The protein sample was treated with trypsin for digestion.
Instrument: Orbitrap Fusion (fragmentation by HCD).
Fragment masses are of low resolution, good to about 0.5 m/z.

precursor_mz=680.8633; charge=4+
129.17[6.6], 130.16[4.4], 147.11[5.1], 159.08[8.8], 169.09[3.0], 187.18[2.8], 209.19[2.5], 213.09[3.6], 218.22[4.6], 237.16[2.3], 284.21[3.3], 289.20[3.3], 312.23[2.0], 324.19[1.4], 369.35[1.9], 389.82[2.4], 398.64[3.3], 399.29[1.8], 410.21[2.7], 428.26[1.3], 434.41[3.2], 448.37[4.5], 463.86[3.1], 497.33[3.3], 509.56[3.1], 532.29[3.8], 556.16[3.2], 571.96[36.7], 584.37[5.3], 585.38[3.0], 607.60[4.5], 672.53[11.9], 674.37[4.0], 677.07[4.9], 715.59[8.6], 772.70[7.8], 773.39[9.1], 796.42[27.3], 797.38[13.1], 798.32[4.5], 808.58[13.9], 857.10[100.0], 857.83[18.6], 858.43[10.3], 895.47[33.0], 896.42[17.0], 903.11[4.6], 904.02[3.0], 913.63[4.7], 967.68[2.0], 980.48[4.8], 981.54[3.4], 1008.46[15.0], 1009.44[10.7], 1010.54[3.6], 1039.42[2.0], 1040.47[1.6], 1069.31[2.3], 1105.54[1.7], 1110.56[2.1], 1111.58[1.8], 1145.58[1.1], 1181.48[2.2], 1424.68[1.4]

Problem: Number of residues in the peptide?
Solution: 28 residues long.

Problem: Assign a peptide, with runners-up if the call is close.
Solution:
* RIVQSPDVIPADSEAGRAALAAGGEAAK - high, 99%

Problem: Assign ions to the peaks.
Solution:
mz,ion
147.11,y1
218.22,y2
289.20,y3
369.35,b3
398.64,b7^2+
497.33,b4
532.29,y6
571.96,y19^3+ or y13^2+
584.37,b5
607.60,y14^2+
674.37,y8
715.59,y16^2+
796.42,b7
797.38,b7 M+1
808.58,y18^2+
857.10,y19^2+
858.43,y10
895.47,b8
913.63,y20^2+
967.68,b19^2+
1008.46,b9
1009.44,b9 M+1
1069.31,y23^2+
1105.54,b10

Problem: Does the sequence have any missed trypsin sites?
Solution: 2: after R1 and R17.

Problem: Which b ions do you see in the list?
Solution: b3, b4, b5, b7, b8, b9, b10 and b19.